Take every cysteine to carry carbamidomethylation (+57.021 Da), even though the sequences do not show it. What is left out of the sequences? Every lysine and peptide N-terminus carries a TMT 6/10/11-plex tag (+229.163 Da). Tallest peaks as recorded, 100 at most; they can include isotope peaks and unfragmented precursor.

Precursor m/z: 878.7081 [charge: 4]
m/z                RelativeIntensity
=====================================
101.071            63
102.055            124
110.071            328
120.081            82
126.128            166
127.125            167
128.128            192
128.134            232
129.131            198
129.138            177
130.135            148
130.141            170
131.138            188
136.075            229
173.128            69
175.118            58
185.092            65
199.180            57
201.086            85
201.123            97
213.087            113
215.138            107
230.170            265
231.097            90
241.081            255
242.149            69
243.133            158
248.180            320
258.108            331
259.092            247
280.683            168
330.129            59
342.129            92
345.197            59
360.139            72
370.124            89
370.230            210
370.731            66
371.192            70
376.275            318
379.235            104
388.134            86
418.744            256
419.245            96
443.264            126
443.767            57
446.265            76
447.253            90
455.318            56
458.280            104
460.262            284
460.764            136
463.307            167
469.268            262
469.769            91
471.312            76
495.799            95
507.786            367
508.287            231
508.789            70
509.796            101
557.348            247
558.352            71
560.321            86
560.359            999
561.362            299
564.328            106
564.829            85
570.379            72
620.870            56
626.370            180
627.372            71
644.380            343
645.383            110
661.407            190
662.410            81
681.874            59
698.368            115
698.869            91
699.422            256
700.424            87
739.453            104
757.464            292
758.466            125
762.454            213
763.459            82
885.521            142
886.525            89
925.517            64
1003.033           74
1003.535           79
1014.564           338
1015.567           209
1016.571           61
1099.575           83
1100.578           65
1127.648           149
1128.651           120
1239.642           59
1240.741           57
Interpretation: DIVSIQELIEAEEEEETLLSSYTTPSK [almost certain]
PTMs: only the fixed ones; Chemical formula: C148[13C]8H253N31[15N]2O57; Mass error: -2.5 ppm; Matched intensity: 56%; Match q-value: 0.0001; Taxon: Mus musculus; Measured neutral mass: 3510.803 Da; Residues whose order the peaks leave open: E10-L19
Marked peaks:
101.07	Imm-Q
102.06	Imm-E
126.13	tag reporter
127.13	tag reporter
128.13	tag reporter
128.13	tag reporter
129.13	tag reporter
129.14	tag reporter
130.14	tag reporter
130.14	tag reporter
131.14	tag reporter
136.08	Imm-Y
230.17	cleaved tag
280.68	y_3 2+
330.13	internal EAE
342.13	internal EET-H2O
345.20	b_1
360.14	internal EET
370.12	internal EEE-H2O
371.19	internal IQE
376.28	y_1
388.13	internal EEE
458.28	b_2
463.31	y_2
557.35	b_3
558.35	b_3 iso1
560.36	y_3
561.36	y_3 iso1
626.37	b_4-H2O
627.37	b_4-H2O iso1
644.38	b_4
645.38	b_4 iso1
661.41	y_4
662.41	y_4 iso1
739.45	b_5-H2O
757.46	b_5
758.47	b_5 iso1
762.45	y_5
763.46	y_5 iso1
885.52	b_6
886.53	b_6 iso1
925.52	y_6
1014.56	b_7
1015.57	b_7 iso1
1016.57	b_7 iso2
1099.58	y_8
1100.58	y_8 iso1
1127.65	b_8
1128.65	b_8 iso1
1240.74	b_9

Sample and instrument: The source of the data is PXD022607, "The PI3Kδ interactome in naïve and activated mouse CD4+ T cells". The origin of the sample is Mus musculus. Experimental condition: material: CD4+ T cell blasts; extract: streptavidin affinity purification; mixed: p110δ-AviTag vs control pull-down, unstimulated vs TCR-stimulated. Digestion protease: trypsin. Acquired on Q Exactive Plus with HCD.